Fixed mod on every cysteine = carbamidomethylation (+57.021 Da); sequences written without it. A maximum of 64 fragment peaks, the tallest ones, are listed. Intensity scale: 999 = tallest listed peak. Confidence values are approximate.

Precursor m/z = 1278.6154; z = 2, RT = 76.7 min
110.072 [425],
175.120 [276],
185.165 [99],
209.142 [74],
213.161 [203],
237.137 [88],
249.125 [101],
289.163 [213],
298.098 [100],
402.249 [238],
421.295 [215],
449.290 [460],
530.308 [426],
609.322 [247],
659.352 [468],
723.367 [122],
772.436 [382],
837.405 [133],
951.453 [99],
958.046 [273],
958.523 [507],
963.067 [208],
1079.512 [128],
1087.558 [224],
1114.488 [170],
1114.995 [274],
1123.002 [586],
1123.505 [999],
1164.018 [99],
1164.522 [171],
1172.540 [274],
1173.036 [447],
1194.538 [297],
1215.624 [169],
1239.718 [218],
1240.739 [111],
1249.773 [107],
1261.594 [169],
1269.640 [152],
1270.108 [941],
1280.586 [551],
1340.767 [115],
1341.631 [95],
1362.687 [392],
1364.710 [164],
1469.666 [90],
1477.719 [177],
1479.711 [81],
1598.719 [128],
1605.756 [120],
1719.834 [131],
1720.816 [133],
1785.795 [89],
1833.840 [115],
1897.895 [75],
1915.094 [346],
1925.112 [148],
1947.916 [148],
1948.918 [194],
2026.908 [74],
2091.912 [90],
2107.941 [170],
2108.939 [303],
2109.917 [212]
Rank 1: IVVHCNNNQDFQEWLEQLNR, probability 0.99
Mods: only the fixed ones
Monoisotopic mass: 2555.1976 Da
Error: +7.3 ppm
Matched intensity: 76%
Taxon: Homo sapiens
Neutral mass: 2555.216 Da
Explained peaks:
110.072 [425] = H immonium,
175.120 [276] = y1,
185.165 [99] = a2,
209.142 [74] = internal-VH-CO,
213.161 [203] = b2,
237.137 [88] = internal-VH,
249.125 [101] = unknown,
289.163 [213] = y2,
298.098 [100] = internal-HC,
402.249 [238] = y3,
421.295 [215] = a4,
449.290 [460] = b4,
530.308 [426] = y4,
609.322 [247] = b5,
659.352 [468] = y5,
723.367 [122] = b6,
772.436 [382] = y6,
837.405 [133] = b7,
951.453 [99] = b8,
958.046 [273] = unknown,
958.523 [507] = y7,
963.067 [208] = unknown,
1079.512 [128] = b9,
1087.558 [224] = y8,
1114.488 [170] = y17-NH3++,
1114.995 [274] = y17-NH3++ isotope,
1123.002 [586] = y17++,
1123.505 [999] = y17++ isotope,
1164.018 [99] = y18-NH3++,
1164.522 [171] = y18-NH3++ isotope,
1172.540 [274] = y18++,
1173.036 [447] = y18++ isotope,
1194.538 [297] = b10,
1215.624 [169] = y9,
1239.718 [218] = unknown,
1240.739 [111] = unknown,
1249.773 [107] = unknown,
1261.594 [169] = unknown,
1269.640 [152] = unknown,
1270.108 [941] = precursor-NH3++,
1280.586 [551] = unknown,
1340.767 [115] = unknown,
1341.631 [95] = unknown,
1362.687 [392] = y10,
1364.710 [164] = unknown,
1469.666 [90] = b12,
1477.719 [177] = y11,
1479.711 [81] = unknown,
1598.719 [128] = b13,
1605.756 [120] = unknown,
1719.834 [131] = y13,
1720.816 [133] = unknown,
1785.795 [89] = unknown,
1833.840 [115] = unknown,
1897.895 [75] = b15,
1915.094 [346] = unknown,
1925.112 [148] = unknown,
1947.916 [148] = y15,
1948.918 [194] = y15 isotope,
2026.908 [74] = b16,
2091.912 [90] = unknown,
2107.941 [170] = y16,
2108.939 [303] = y16 isotope,
2109.917 [212] = unknown

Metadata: Species: Homo sapiens. Experimental condition: extract: whole proteome; method: triplex SILAC (light/medium/heavy), basic reversed-phase fractionation, Q Exactive; silac mix: light DMSO, medium lenalidomide 1 uM, heavy lenalidomide 10 uM; fraction: 19. For digestion, trypsin was used. Fragmentation type: HCD.